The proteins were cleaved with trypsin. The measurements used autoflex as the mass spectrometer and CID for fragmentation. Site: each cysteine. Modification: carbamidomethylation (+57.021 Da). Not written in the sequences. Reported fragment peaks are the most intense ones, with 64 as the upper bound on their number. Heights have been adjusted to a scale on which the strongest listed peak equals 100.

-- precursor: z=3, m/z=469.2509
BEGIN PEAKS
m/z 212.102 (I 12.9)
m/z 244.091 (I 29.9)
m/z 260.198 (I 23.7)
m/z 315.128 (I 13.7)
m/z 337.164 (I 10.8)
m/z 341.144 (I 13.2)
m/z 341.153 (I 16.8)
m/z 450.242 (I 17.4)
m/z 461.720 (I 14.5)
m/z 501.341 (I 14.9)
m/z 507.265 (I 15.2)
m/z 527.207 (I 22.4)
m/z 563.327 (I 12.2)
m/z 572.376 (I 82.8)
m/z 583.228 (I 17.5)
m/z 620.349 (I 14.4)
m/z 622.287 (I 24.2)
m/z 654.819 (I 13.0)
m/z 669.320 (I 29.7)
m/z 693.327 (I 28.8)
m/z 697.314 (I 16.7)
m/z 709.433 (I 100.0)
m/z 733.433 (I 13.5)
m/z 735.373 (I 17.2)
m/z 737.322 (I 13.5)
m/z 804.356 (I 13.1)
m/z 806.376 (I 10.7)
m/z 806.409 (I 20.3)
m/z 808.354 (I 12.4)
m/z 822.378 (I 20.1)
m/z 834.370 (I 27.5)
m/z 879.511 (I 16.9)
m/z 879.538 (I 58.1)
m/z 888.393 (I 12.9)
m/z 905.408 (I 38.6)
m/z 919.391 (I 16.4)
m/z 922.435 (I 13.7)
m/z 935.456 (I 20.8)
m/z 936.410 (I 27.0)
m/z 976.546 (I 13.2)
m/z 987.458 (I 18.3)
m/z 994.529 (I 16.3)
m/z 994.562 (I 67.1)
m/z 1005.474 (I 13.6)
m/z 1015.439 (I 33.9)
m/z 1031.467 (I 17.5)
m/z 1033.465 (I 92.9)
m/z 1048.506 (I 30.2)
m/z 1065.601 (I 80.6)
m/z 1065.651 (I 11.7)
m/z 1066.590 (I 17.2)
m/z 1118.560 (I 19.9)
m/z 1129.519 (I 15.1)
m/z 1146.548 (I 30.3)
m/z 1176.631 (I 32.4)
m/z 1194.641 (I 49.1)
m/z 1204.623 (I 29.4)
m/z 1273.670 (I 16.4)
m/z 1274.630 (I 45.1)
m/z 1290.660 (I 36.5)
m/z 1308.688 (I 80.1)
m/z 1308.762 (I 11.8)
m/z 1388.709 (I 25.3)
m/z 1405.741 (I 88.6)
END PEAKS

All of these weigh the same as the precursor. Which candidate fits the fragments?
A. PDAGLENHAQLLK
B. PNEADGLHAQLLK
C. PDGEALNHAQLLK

B, sequence PNEADGLHAQLLK. b and y ions that find a matching peak: 12 for A, 17 for B and 10 for C.

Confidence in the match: 0.99
Identified fragments: 260.198 (y2), 501.341 (y4), 572.376 (y5), 709.433 (y6), 879.538 (y8), 994.562 (y9), 1065.601 (y10), 1194.641 (y11), 1308.688 (y12), 212.102 (b2), 341.144 (b3), 527.207 (b5), 697.314 (b7), 834.370 (b8), 905.408 (b9), 1033.465 (b10), 1146.548 (b11), 976.546 (y9-H2O), 1176.631 (y11-H2O), 1129.519 (b11-NH3), 669.320 (a7), 806.376 (a8), 1005.474 (a10), 1118.560 (a11), 1405.741 (precursor), 244.091 (int. NE), 315.128 (int. NEA), 450.242 (int. LHAQ)